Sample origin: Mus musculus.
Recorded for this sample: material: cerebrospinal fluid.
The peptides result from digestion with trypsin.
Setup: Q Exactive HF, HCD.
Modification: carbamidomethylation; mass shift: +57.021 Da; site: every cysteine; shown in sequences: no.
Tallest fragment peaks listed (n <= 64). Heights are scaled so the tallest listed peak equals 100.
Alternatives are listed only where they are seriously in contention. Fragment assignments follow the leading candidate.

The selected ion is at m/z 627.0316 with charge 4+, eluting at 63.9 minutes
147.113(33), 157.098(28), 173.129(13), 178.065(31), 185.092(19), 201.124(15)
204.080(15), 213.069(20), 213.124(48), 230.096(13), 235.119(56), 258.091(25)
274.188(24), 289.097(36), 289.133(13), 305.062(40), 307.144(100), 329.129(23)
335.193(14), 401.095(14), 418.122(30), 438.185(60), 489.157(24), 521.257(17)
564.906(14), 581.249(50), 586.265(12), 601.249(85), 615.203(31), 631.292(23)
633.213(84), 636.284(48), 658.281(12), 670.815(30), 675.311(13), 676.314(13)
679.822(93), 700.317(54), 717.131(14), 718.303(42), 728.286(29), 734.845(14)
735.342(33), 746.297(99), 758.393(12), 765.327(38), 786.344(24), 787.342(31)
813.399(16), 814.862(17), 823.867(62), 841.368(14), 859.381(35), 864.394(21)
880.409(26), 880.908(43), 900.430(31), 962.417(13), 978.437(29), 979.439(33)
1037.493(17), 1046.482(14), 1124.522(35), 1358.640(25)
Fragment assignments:
y(1)	147.113
y(2)	307.144
y(3)	438.185
y(4)	601.249
y(5)	700.317
y(6)	813.399
y(7)	900.430
y(8)	1037.493
y(9)	1124.522
y(10) 2+	631.292
y(11)	1358.640
y(11) 2+	679.822
y(13) 2+	823.867
y(14) 2+	880.409
b(2)	258.091
b(3)	418.122
b(4)	489.157
b(6)	633.213
b(7)	746.297
b(8)	859.381
b(15) 3+	564.906
y(2)-H2O	289.133
y(11)-H2O 2+	670.815
y(12)-H2O 2+	734.845
y(12)-NH3 2+	735.342
y(13)-H2O 2+	814.862
b(6)-H2O	615.203
b(7)-H2O	728.286
b(8)-H2O	841.368
a(2)	230.096
a(7)	718.303
SL-CO internal	173.129
SL internal	201.124
PH internal	235.119
CQ internal	289.097
PCA internal	329.129
PCASGL internal	586.265
y(14) 2+ isotope	880.908
Matches:
1. CPCASGLLCQPHSHSLVYMCK 99%
PTMs: only the fixed ones
Theoretical neutral mass: 2504.0891 Da
Precursor error: +3.3 ppm
Share of listed intensity explained: 69%
Backbone bonds with an ion: 17 of 20
Neutral mass: 2504.097 Da
Order taken from the database: C1-P2, S5-G6, C9-Q10